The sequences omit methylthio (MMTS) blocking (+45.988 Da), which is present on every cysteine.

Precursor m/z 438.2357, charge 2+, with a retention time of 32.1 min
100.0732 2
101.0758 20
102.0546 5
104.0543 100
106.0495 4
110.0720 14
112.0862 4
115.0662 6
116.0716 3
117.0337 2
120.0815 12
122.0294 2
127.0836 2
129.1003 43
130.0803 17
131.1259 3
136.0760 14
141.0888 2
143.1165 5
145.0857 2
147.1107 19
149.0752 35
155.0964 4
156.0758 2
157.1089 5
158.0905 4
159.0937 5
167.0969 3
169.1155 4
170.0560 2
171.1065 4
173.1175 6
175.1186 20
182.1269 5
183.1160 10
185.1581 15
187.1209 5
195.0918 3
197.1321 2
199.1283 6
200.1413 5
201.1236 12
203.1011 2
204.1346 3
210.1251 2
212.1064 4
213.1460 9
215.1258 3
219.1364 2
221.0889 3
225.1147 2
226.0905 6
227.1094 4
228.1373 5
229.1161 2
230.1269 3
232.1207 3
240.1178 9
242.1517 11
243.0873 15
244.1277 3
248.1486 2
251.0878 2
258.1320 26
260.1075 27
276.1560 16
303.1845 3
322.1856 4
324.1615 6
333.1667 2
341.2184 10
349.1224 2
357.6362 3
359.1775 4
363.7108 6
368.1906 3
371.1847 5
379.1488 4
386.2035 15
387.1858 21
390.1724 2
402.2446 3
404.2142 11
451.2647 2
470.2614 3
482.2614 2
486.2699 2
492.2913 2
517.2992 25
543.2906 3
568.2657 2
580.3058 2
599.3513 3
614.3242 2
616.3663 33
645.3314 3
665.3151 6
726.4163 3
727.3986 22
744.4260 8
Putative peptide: MQVLQEK (99%)
Molecular formula: C37H66N10O12S
Error: -1.6 ppm
Backbone bonds with an ion: 6 of 6
Observed mass: 874.457 Da
Order not shown by the fragments: none
Fragment annotation:
* 147.1107 = y1
* 276.1560 = y2
* 404.2142 = y3
* 517.2992 = y4
* 616.3663 = y5
* 744.4260 = y6
* 260.1075 = b2
* 359.1775 = b3
* 386.2035 = y3-H2O
* 387.1858 = y3-NH3
* 726.4163 = y6-H2O
* 727.3986 = y6-NH3
* 363.7108 = y6-H2O²⁺
* 341.2184 = QVL internal
* 470.2614 = VLQE internal
* 102.0546 = imm. E
* 104.0543 = imm. M

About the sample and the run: Organism of origin: Solanum tuberosum. Conditions of this sample: material: tuber tissue. Protease used: trypsin. Which instrument? Q Exactive.